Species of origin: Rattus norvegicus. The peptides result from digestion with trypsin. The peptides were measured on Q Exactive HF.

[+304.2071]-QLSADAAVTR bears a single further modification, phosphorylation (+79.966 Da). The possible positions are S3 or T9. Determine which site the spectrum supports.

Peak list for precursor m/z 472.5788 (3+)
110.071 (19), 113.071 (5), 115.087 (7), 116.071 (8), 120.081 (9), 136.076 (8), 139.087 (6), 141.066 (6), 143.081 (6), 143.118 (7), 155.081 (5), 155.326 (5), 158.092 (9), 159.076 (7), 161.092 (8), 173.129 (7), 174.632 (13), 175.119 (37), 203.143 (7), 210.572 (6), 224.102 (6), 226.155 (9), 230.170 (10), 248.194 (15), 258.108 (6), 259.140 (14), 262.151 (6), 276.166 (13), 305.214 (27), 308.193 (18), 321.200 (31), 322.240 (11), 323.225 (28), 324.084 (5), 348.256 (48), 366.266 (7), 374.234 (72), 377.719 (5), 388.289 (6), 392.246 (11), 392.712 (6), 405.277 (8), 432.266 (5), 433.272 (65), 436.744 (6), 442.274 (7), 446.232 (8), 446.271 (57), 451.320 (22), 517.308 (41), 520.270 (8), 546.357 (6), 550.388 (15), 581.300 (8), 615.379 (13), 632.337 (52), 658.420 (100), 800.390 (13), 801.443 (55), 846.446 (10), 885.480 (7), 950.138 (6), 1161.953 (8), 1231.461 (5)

The site that agrees with y4 at 446.271, y5 at 517.308 and y6 at 632.337 is S3 and not T9. S3 bears the modification, and the peptide is [+304.2071]-QLS[+79.9663]ADAAVTR.

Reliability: secure, 99%
Labelled peaks: 175.12 is y1 +R; 276.17 is y2 +T; 446.27 is y4 +AV; 517.31 is y5 +A; 632.34 is y6 +D; 433.27 is b1 +[+304.2071]-Q; 546.36 is b2 +L; 158.09 is y1-NH3; 259.14 is y2-NH3; 885.48 is y9-H3PO4; 615.38 is b3-H3PO4; 801.44 is b5-H3PO4; 405.28 is a1; 258.11 is ADA internal; 305.21 is cleaved tag